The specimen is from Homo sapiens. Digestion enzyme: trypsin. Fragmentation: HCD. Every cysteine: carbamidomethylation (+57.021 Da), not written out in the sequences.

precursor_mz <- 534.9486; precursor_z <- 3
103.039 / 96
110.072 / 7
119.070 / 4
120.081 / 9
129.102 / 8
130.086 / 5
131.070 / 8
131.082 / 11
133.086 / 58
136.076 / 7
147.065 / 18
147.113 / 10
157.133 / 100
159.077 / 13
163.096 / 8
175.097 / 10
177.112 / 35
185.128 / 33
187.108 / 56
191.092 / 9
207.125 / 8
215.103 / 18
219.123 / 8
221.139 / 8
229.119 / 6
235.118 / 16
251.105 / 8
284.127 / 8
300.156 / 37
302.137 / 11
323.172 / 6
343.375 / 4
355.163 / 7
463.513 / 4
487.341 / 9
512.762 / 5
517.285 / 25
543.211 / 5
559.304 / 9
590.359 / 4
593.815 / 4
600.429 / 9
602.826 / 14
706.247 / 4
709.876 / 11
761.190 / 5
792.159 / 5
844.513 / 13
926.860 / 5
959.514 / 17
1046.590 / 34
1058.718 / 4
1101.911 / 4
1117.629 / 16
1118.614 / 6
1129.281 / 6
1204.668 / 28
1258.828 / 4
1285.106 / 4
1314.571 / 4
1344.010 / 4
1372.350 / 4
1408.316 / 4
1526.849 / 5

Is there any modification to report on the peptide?
No, none to report.

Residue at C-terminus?
K, lysine.

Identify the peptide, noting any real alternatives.
ALDVSASDDEIARLK (prob. 0.99)

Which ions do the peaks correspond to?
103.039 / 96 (?)
110.072 / 7 (?)
119.070 / 4 (?)
120.081 / 9 (?)
129.102 / 8 (y1-H2O)
130.086 / 5 (y1-NH3)
131.070 / 8 (?)
131.082 / 11 (?)
133.086 / 58 (?)
136.076 / 7 (?)
147.065 / 18 (?)
147.113 / 10 (y1)
157.133 / 100 (a2)
159.077 / 13 (?)
163.096 / 8 (?)
175.097 / 10 (?)
177.112 / 35 (?)
185.128 / 33 (b2)
187.108 / 56 (?)
191.092 / 9 (?)
207.125 / 8 (?)
215.103 / 18 (?)
219.123 / 8 (?)
221.139 / 8 (?)
229.119 / 6 (?)
235.118 / 16 (?)
251.105 / 8 (?)
284.127 / 8 (internal DVS-H2O)
300.156 / 37 (b3)
302.137 / 11 (internal DVS)
323.172 / 6 (?)
343.375 / 4 (?)
355.163 / 7 (?)
463.513 / 4 (?)
487.341 / 9 (y4)
512.762 / 5 (?)
517.285 / 25 (?)
543.211 / 5 (?)
559.304 / 9 (y10^2)
590.359 / 4 (?)
593.815 / 4 (y11-H2O^2)
600.429 / 9 (?)
602.826 / 14 (?)
706.247 / 4 (?)
709.876 / 11 (?)
761.190 / 5 (?)
792.159 / 5 (?)
844.513 / 13 (?)
926.860 / 5 (?)
959.514 / 17 (y8)
1046.590 / 34 (?)
1058.718 / 4 (?)
1101.911 / 4 (?)
1117.629 / 16 (?)
1118.614 / 6 (?)
1129.281 / 6 (?)
1204.668 / 28 (?)
1258.828 / 4 (?)
1285.106 / 4 (?)
1314.571 / 4 (?)
1344.010 / 4 (?)
1372.350 / 4 (?)
1408.316 / 4 (?)
1526.849 / 5 (?)